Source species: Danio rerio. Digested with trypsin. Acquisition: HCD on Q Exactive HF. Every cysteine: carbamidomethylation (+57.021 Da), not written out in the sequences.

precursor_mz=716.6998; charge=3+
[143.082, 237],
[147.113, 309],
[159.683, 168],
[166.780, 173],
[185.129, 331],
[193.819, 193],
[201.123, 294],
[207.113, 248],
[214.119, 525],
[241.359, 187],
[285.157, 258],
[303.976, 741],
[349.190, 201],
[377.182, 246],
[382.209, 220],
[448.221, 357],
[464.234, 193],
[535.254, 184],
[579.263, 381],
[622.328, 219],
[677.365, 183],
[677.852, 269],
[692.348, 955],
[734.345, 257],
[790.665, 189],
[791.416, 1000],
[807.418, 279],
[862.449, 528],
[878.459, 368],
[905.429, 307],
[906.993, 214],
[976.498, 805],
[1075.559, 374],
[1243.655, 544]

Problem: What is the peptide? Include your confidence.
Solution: AAAYALTDQPAVNAVIDDTTK - 99%

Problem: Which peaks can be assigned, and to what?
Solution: y1 +K 147.113 | y4 +DTT 464.234 | y5 +D 579.263 | y6 +I 692.348 | y7 +V 791.416 | y8 +A 862.449 | y9 +N 976.498 | y10 +V 1075.559 | y12 +PA 1243.655 | y12++ 622.328 | b2 +AA 143.082 | b3 +A 214.119 | b4 +Y 377.182 | b5 +A 448.221 | b9 905.429 | y13-NH3++ 677.852 | a4 349.190 | int AL 185.129 | int AVN 285.157 | int PAVN 382.209

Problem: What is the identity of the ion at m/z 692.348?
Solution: It is y6 at m/z 692.348: the last 6 residues (IDDTTK), charge 1+.

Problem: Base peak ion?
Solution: m/z 791.416 represents y7, namely the last 7 residues (VIDDTTK), charge 1+.

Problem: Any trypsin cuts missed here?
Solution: No missed sites.

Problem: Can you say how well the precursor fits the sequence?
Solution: The m/z calculates to 716.6988, so the error is +1.4 ppm.